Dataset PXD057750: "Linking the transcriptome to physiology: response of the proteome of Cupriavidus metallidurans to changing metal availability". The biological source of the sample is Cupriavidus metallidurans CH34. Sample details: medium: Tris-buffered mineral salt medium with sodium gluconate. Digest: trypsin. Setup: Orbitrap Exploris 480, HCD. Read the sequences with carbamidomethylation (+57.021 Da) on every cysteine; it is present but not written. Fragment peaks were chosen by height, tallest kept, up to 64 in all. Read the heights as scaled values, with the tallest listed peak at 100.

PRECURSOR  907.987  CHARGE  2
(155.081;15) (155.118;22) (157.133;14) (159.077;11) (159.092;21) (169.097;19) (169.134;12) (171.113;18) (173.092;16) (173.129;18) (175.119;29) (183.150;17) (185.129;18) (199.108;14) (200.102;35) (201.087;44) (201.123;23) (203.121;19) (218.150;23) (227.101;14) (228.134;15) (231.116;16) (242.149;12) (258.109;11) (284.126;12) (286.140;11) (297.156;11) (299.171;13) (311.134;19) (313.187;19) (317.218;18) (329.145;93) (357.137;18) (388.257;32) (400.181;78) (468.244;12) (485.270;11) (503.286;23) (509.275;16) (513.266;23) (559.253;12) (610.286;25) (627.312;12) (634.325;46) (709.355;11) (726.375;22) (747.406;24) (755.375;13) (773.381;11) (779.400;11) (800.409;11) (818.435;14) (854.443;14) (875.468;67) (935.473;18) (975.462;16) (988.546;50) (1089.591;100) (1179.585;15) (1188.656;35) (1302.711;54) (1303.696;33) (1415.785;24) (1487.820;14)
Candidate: AEQALNVTLGAIMDAVAK
ID confidence: 0.99
Monoisotopic mass: 1813.9608 Da
Bond coverage: 15 of 17
Organism: Cupriavidus metallidurans
Order not fixed by the main ion series: A1-E2, A17-K18
Marked peaks: 157.133 -> int. AL-CO | 171.113 -> int. LG | 173.092 -> a2 | 185.129 -> int. AL | 200.102 -> int. QA | 201.087 -> b2 | 201.123 -> y2-NH3 | 218.150 -> y2 | 228.134 -> int. LN | 242.149 -> int. LGA | 258.109 -> int. EQ | 286.140 -> int. DAV | 299.171 -> int. ALN | 311.134 -> b3-H2O | 313.187 -> int. QAL | 317.218 -> y3 | 329.145 -> b3 | 388.257 -> y4 | 400.181 -> b4 | 485.270 -> y5-H2O | 503.286 -> y5 | 513.266 -> b5 | 610.286 -> b6-NH3 | 627.312 -> b6 | 634.325 -> y6 | 709.355 -> b7-NH3 | 726.375 -> b7 | 747.406 -> y7 | 818.435 -> y8 | 875.468 -> y9 | 988.546 -> y10 | 1089.591 -> y11 | 1188.656 -> y12 | 1302.711 -> y13 | 1415.785 -> y14